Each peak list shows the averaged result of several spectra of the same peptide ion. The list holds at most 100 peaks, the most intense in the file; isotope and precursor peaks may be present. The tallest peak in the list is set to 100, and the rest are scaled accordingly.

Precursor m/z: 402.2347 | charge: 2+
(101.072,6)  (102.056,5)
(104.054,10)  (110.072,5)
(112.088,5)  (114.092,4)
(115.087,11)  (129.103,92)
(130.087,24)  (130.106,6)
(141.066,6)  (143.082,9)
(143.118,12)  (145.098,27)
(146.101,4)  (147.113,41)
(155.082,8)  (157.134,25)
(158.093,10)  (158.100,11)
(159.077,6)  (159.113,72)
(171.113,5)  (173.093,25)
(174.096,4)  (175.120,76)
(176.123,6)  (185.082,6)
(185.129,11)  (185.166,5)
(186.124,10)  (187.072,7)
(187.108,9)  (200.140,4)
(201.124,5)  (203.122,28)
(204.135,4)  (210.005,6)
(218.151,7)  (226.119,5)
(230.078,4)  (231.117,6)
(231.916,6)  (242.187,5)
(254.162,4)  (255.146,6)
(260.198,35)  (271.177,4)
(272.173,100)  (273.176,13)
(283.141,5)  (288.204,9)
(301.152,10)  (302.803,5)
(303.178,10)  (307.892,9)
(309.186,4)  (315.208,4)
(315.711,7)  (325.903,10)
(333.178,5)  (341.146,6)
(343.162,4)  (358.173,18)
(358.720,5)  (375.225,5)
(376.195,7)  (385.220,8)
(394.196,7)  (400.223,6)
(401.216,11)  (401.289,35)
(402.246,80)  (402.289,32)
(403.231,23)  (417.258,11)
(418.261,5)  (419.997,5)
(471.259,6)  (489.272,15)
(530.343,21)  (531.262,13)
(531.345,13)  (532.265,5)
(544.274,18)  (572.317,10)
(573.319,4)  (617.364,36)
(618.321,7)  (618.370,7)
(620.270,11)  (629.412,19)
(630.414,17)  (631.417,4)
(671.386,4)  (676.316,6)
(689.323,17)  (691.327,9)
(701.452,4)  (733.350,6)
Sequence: SVKNDLK
Assignment confidence: 99%
Runners-up: none in contention
Modifications: none; Molecular formula: C34H62N10O12; Protein: Osmotically-inducible protein Y (osmY, P0AFH8); Protein positions: 193-199; Species: Escherichia coli; Residues the ladder does not order: none
Peak annotations: 129.103 [y1-H2O] | 159.113 [a2] | 147.113 [y1] | 617.364 [y5] | 260.198 [y2] | 130.087 [y1-NH3] | 544.274 [b5] | 358.173 [internal KND] | 489.272 [y4] | 187.108 [b2] | 618.370 [y5 isotope] | 471.259 [y4-H2O] | 130.106 [y1-H2O isotope] | 375.225 [y3] | 242.187 [y2-H2O] | 358.720 [y6^2+] | 343.162 [internal NDL] | 309.186 [y5^2+]

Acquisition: Organism of origin: Escherichia coli. Note that fragmentation was by HCD.